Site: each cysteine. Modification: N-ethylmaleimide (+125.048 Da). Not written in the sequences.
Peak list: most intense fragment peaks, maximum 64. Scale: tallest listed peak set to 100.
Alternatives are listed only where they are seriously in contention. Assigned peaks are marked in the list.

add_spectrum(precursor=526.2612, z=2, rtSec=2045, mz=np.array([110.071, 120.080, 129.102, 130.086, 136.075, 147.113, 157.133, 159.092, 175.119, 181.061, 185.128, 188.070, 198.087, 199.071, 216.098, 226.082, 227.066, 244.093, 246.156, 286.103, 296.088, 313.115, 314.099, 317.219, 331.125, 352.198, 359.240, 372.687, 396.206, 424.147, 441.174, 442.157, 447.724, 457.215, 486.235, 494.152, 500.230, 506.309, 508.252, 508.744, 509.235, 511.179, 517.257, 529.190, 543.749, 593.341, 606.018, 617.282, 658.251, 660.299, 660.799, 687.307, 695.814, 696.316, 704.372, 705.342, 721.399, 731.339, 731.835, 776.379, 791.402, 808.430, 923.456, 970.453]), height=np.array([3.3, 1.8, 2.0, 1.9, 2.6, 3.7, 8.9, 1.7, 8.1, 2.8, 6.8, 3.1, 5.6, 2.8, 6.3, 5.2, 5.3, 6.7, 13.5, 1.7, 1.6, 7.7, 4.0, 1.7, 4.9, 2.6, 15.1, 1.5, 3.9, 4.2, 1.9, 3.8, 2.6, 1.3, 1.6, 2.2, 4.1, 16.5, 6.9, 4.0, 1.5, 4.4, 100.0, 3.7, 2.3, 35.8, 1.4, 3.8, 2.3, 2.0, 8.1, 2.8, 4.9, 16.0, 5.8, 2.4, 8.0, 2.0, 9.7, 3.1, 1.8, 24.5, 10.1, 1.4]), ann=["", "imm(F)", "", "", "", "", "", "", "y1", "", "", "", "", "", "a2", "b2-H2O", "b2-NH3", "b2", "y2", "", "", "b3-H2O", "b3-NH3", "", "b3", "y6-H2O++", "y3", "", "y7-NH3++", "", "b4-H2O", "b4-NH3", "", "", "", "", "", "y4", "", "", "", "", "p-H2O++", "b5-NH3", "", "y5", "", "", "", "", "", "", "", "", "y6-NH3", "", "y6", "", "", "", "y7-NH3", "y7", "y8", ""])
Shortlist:
1) QDSQSFLAR - 99%
Elemental formula: C44H70N14O16
Monoisotopic mass: 1050.5094 Da
Intensity explained: 67%
Cleavages seen: 8 of 8
Observed mass: 1050.508 Da
Stretches of unproven order: none
Probable second peptide in the scan: LAASFDGHAGESDAVK (3+, m/z 525.59): y1 147.113, b2 185.128, y3 317.219, y7 705.342, y8 776.379, y10 970.453

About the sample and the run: Organisms in this study: Yarrowia lipolytica and Rhodotorula toruloides. Protease for the digest: trypsin. The fragmentation method was HCD.